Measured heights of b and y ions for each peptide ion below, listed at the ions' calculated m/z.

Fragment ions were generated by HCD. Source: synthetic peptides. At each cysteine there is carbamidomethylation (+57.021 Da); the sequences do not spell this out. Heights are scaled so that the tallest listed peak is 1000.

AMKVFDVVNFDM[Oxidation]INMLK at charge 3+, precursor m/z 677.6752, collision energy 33
  147.113: 312 = y1
  203.085: 29 = b2
  260.197: 237 = y2
  331.180: 37 = b3
  346.675: 26 = b6^2
  391.237: 138 = y3
  430.248: 356 = b4
  505.280: 382 = y4
  514.251: 37 = y8^2
  577.317: 149 = b5
  618.364: 254 = y5
  692.344: 634 = b6
  765.400: 292 = y6
  791.412: 1000 = b7
  880.427: 519 = y7
  890.480: 221 = b8
  1004.523: 122 = b9
  1027.495: 270 = y8
  1141.538: 360 = y9

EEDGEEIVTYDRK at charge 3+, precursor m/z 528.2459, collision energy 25
  147.113: 25 = y1
  152.111: 13 = y2^2
  209.624: 3 = y3^2
  259.092: 44 = b2
  291.156: 21 = y4^2
  303.214: 38 = y2
  341.680: 86 = y5^2
  391.214: 116 = y6^2
  418.241: 22 = y3
  431.141: 43 = b4
  447.756: 98 = y7^2
  512.277: 325 = y8^2
  560.183: 4 = b5
  576.798: 128 = y9^2
  581.304: 61 = y4
  605.309: 534 = y10^2
  662.823: 1000 = y11^2
  682.352: 181 = y5
  689.226: 27 = b6
  727.344: 40 = y12^2
  781.420: 107 = y6
  802.310: 18 = b7
  894.504: 22 = y7
  1023.547: 6 = y8

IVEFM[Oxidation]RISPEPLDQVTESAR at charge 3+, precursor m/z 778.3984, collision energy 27
  175.119: 78 = y1
  213.160: 429 = b2
  342.202: 96 = b3
  496.765: 113 = b8^2
  558.288: 828 = y10^2
  563.278: 447 = y5
  658.339: 81 = b11^2
  662.347: 163 = y6
  671.336: 212 = y12^2
  714.852: 156 = y13^2
  790.405: 272 = y7
  849.444: 97 = y15^2
  905.432: 445 = y8
  922.962: 94 = y16^2
  992.523: 325 = b8
  996.496: 262 = y17^2
  1018.516: 99 = y9
  1044.520: 224 = b18^2
  1061.018: 1000 = y18^2
  1110.552: 139 = y19^2
  1115.569: 621 = y10
  1218.619: 415 = b10

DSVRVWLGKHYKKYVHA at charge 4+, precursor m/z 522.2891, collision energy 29
  203.066: 164 = b2
  227.114: 160 = y2
  326.182: 61 = y3
  372.195: 74 = b6^2
  410.896: 162 = y10^3
  448.591: 153 = y11^3
  454.753: 71 = y7^2
  457.248: 61 = b8^2
  458.236: 182 = b4
  490.605: 142 = b12^3
  523.283: 337 = y8^2
  533.304: 173 = b13^3
  557.304: 340 = b5
  595.674: 286 = y14^3
  615.841: 1000 = y10^2
  617.341: 172 = y5
  628.697: 808 = y15^3
  657.707: 397 = y16^3
  666.367: 193 = b16^3
  672.383: 661 = y11^2
  743.383: 336 = b6
  765.422: 146 = y12^2

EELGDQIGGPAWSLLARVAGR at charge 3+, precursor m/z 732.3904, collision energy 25
  175.119: 2 = y1
  232.140: 1 = y2
  259.092: 130 = b2
  315.196: 4 = y6^2
  371.738: 3 = y7^2
  372.177: 38 = b3
  402.246: 1 = y4
  428.280: 3 = y8^2
  429.198: 9 = b4
  471.796: 21 = y9^2
  544.225: 25 = b5
  564.835: 15 = y10^2
  600.354: 4 = y11^2
  648.880: 66 = y12^2
  672.284: 42 = b6
  677.391: 145 = y13^2
  705.902: 1000 = y14^2
  762.444: 281 = y15^2
  785.368: 49 = b7
  826.473: 129 = y16^2
  842.389: 6 = b8
  883.987: 64 = y17^2
  899.411: 2 = b9
  912.497: 196 = y18^2
  969.039: 65 = y19^2

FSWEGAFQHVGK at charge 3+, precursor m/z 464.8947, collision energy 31
  147.113: 309 = y1
  204.134: 523 = y2
  220.634: 25 = y4^2
  235.108: 490 = b2
  303.203: 280 = y3
  358.198: 222 = y6^2
  393.716: 118 = y7^2
  422.227: 461 = y8^2
  440.262: 472 = y4
  486.749: 301 = y9^2
  568.320: 263 = y5
  579.788: 240 = y10^2
  623.304: 285 = y11^2
  715.389: 424 = y6
  786.426: 142 = y7
  843.447: 1000 = y8
  972.490: 582 = y9